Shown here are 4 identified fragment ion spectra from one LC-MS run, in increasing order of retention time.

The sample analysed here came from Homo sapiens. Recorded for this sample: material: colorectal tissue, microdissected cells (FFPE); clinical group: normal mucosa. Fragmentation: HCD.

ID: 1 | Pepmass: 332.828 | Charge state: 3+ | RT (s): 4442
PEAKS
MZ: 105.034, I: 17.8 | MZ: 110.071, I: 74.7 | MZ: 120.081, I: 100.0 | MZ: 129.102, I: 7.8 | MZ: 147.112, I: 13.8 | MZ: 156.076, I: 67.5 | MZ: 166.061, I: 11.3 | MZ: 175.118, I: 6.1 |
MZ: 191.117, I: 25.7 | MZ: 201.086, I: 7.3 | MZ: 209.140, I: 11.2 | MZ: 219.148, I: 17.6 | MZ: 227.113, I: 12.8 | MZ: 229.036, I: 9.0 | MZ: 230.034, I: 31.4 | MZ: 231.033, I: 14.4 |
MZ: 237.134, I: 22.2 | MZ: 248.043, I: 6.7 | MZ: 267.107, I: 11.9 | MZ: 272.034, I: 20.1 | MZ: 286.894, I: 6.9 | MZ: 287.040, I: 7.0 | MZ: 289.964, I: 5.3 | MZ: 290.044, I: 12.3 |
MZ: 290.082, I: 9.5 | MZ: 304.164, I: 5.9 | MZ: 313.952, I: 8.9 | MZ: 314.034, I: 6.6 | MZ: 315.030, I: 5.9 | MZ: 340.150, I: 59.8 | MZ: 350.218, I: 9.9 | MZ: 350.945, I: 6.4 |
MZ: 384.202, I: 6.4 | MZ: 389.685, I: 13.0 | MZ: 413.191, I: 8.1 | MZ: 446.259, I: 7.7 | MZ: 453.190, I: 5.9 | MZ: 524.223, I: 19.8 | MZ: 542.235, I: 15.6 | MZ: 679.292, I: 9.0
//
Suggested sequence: AFVHEWAH [firm, 99%]
Source protein: Calcium-activated chloride channel regulator 1 (CLCA1, A8K7I4)
Location: 153-160
Observed mass: 995.462 Da
Ions assigned: 156.08 -> y1; 227.11 -> y2; 413.19 -> y3; 542.24 -> y4; 679.29 -> y5; 340.15 -> y5(2+); 389.69 -> y6(2+); 524.22 -> y4-H2O; 191.12 -> a2; 209.14 -> internal-VH-CO; 237.13 -> internal-VH; 267.11 -> internal-HE; 384.20 -> internal-FVH; 453.19 -> internal-HEW; 110.07 -> imm H; 120.08 -> imm F

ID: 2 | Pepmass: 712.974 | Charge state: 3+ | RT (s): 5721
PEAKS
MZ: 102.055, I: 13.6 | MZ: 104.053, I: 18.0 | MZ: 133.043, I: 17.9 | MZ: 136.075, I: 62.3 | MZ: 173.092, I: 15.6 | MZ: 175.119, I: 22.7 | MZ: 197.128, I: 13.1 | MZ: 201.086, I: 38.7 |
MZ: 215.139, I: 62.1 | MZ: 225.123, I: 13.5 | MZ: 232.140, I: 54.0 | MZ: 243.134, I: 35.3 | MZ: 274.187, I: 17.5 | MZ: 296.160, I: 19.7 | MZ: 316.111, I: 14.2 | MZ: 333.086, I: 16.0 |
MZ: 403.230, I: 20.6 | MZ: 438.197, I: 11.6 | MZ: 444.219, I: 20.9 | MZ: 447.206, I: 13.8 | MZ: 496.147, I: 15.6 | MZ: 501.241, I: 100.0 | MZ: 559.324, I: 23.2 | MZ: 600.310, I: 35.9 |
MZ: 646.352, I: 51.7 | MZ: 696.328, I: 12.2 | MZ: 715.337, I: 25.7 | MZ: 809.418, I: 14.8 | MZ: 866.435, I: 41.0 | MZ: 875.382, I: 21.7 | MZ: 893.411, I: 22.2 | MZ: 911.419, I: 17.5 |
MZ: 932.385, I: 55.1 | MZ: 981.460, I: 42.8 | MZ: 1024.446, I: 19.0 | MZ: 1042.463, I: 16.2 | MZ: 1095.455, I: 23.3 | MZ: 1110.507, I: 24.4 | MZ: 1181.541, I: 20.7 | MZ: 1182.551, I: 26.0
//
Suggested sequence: EAGSHTLQSMYGC(+57.02)DVGPDGR [firm, 99%]
Source protein: HLA class I histocompatibility antigen, B alpha chain (HLA-B, P01889)
Location: 113-132
Observed mass: 2135.900 Da
Ions assigned: 175.12 -> y1; 232.14 -> y2; 444.22 -> y4; 501.24 -> y5; 600.31 -> y6; 715.34 -> y7; 932.39 -> y9; 1095.46 -> y10; 201.09 -> b2; 696.33 -> b7; 911.42 -> b9; 1042.46 -> b10; 893.41 -> b9-H2O; 447.21 -> b9-H2O(2+); 1024.45 -> b10-H2O; 102.06 -> a1; 173.09 -> a2; 197.13 -> internal-TL-H2O; 215.14 -> internal-TL; 333.09 -> internal-GC(+57.02)D; 496.15 -> internal-YGC(+57.02)D; 104.05 -> imm M; 133.04 -> imm C(cam); 136.08 -> imm Y

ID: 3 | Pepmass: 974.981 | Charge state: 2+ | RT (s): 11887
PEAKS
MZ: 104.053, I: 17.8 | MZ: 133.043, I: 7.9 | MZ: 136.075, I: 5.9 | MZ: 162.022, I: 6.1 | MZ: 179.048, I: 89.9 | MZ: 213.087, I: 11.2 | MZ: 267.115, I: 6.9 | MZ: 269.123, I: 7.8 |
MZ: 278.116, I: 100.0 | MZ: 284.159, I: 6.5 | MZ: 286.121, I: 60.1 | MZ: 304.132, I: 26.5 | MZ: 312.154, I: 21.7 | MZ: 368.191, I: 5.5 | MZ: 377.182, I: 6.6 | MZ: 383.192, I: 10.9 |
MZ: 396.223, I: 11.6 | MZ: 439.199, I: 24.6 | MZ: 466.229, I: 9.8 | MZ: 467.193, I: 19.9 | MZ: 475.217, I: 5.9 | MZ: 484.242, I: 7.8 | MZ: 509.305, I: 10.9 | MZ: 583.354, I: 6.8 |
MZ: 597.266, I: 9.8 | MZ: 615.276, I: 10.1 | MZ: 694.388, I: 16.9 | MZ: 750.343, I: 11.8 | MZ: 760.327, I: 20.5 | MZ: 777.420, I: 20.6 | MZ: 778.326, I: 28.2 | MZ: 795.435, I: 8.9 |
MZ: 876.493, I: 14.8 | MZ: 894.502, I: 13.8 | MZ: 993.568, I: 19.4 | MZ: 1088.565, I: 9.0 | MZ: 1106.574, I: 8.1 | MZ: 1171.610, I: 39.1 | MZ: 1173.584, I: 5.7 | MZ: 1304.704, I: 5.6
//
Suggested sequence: ATMYPDVPIGQLGQTVVC(+57.02) [good, 90%]
Source protein: Mucin-2 (MUC2, Q02817)
Location: 1825-1842
Observed mass: 1947.947 Da
Ions assigned: 179.05 -> y1; 278.12 -> y2; 377.18 -> y3; 1171.61 -> y11; 304.13 -> b3; 467.19 -> b4; 286.12 -> b3-H2O; 760.33 -> b7-H2O; 439.20 -> a4; 213.09 -> internal-PD; 312.15 -> internal-PDV; 396.22 -> internal-PIGQ; 475.22 -> internal-YPDV; 509.31 -> internal-PIGQL; 104.05 -> imm M; 133.04 -> imm C(cam); 136.08 -> imm Y

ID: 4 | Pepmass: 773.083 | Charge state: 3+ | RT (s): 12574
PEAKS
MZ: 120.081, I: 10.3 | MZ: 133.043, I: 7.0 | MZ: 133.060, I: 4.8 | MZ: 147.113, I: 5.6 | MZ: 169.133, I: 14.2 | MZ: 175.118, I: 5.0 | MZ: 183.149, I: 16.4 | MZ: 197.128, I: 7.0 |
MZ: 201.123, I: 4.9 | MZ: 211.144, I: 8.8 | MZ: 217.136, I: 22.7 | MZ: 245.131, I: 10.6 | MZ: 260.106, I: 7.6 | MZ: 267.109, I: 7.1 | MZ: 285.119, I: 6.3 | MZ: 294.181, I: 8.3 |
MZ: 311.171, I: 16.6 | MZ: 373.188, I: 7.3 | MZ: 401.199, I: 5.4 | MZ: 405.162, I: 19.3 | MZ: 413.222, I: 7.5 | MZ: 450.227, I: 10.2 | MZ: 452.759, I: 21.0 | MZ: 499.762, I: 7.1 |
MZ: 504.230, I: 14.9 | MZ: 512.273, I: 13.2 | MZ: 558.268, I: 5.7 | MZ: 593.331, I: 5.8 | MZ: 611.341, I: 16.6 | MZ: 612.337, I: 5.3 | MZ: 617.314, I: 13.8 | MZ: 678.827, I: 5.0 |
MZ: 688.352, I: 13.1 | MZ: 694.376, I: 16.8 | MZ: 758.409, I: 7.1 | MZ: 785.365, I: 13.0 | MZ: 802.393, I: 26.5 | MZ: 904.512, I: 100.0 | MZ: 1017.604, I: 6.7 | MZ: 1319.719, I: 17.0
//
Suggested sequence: MIC(+57.02)VIANPVNSTIPITAEVFK [firm, 99%]
Source protein: Malate dehydrogenase, mitochondrial (MDH2, P40926)
Location: 136-156
Observed mass: 2316.227 Da
Ions assigned: 147.11 -> y1; 294.18 -> y2; 197.13 -> y3(2+); 593.33 -> y5; 694.38 -> y6; 904.51 -> y8; 452.76 -> y8(2+); 1017.60 -> y9; 1319.72 -> y12; 245.13 -> b2; 405.16 -> b3; 504.23 -> b4; 617.31 -> b5; 688.35 -> b6; 802.39 -> b7; 785.37 -> b7-NH3; 217.14 -> a2; 183.15 -> internal-IP-CO; 211.14 -> internal-IP; 260.11 -> internal-C(+57.02)V; 311.17 -> internal-NPV; 373.19 -> internal-IC(+57.02)V; 512.27 -> internal-PITAE; 611.34 -> internal-PITAEV; 612.34 -> internal-PVNSTI; 120.08 -> imm F; 133.04 -> imm C(cam)